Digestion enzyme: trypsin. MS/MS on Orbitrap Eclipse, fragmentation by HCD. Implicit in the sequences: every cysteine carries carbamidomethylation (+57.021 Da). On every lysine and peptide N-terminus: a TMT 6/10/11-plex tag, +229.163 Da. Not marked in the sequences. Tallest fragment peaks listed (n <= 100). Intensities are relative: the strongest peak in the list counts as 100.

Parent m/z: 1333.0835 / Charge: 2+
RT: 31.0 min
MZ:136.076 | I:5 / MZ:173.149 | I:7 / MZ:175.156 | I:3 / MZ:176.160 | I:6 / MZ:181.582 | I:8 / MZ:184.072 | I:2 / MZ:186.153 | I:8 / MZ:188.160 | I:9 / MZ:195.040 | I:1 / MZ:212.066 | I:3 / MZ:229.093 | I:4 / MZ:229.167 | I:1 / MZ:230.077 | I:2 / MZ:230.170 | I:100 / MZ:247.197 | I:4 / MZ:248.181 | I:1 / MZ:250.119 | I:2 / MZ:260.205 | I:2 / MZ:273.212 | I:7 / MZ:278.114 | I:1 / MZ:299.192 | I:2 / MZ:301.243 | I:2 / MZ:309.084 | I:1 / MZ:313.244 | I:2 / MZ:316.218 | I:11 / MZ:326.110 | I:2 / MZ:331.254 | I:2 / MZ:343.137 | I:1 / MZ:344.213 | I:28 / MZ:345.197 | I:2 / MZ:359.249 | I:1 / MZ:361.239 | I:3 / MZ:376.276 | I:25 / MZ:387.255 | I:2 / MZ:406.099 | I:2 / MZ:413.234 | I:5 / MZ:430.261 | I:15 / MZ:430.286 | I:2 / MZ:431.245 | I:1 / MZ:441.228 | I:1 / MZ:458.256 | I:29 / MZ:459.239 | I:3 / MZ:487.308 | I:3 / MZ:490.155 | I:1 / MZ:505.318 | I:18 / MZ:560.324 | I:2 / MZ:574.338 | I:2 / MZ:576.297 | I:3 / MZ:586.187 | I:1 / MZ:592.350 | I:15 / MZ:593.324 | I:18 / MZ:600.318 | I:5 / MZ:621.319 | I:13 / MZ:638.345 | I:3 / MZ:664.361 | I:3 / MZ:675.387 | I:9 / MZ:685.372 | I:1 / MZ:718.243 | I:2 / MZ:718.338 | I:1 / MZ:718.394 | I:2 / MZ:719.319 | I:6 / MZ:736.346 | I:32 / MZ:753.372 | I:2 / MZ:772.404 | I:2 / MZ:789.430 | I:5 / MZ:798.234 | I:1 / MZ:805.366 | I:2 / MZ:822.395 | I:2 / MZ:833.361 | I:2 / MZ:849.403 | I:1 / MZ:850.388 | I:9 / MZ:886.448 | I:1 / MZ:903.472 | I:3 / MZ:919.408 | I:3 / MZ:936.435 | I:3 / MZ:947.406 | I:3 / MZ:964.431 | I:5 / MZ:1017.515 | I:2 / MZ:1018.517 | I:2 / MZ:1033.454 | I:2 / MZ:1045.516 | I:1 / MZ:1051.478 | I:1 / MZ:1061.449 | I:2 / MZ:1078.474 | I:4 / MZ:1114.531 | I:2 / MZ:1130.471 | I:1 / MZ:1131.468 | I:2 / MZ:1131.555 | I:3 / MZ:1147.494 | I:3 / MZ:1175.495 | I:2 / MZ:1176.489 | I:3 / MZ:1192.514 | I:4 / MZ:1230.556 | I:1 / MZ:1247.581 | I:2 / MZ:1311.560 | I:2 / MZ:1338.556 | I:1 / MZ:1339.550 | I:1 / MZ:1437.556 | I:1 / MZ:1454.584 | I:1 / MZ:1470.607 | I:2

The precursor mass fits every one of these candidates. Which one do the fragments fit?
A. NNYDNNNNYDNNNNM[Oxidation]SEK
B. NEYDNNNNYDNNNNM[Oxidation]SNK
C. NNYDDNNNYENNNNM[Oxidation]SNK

NNYDNNNNYDNNNNM[Oxidation]SEK (A).

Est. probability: 0.99
Fragment matches: 136.076 = imm Y | 229.093 = int. NN | 230.077 = int. DN | 230.170 = tag ion | 250.119 = int. NY-CO | 278.114 = int. NY | 316.218 = a1 | 343.137 = int. NNN | 344.213 = b1 | 359.249 = y1-NH3 | 376.276 = y1 | 430.261 = a2 | 441.228 = b2-NH3 | 458.256 = b2 | 487.308 = y2-H2O | 505.318 = y2 | 574.338 = y3-H2O | 592.350 = y3 | 593.324 = a3 | 621.319 = b3 | 675.387 = y4-CH4SO | 718.338 = b4-H2O | 719.319 = b4-NH3 | 736.346 = b4 | 789.430 = y5-CH4SO | 822.395 = a5 | 833.361 = b5-NH3 | 850.388 = b5 | 903.472 = y6-CH4SO | 936.435 = a6 | 947.406 = b6-NH3 | 964.431 = b6 | 1017.515 = y7-CH4SO | 1018.517 = y7-CH4SO 13C | 1061.449 = b7-NH3 | 1078.474 = b7 | 1131.555 = y8-CH4SO | 1175.495 = b8-NH3 | 1176.489 = b8-NH3 13C | 1192.514 = b8 | 1338.556 = b9-NH3 | 1339.550 = b9-NH3 13C | 1470.607 = b10